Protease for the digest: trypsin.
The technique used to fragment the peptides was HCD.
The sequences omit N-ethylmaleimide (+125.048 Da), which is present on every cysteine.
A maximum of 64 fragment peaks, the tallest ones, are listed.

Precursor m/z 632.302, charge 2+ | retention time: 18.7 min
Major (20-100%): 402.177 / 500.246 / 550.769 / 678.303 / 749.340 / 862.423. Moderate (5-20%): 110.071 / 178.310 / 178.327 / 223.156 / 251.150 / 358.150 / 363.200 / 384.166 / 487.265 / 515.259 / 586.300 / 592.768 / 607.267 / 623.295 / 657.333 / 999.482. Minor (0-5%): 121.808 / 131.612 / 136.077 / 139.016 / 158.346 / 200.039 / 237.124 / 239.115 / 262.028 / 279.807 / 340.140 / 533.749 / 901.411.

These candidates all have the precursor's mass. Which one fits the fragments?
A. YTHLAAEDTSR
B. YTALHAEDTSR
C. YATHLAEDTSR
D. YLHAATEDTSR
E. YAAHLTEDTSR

A, namely YTHLAAEDTSR.

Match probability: 99%
Fragment assignments:
110.071,immonium H
136.077,immonium Y
223.156,int. HL-CO
237.124,a(2)
239.115,int. TH
251.150,int. HL
363.200,y(3)
384.166,b(3)-H2O
402.177,b(3)
487.265,a(4)
500.246,y(9)²⁺
515.259,b(4)
550.769,y(10)²⁺
586.300,b(5)
607.267,y(5)
623.295,prec-H2O²⁺
657.333,b(6)
678.303,y(6)
749.340,y(7)
862.423,y(8)
901.411,b(8)
999.482,y(9)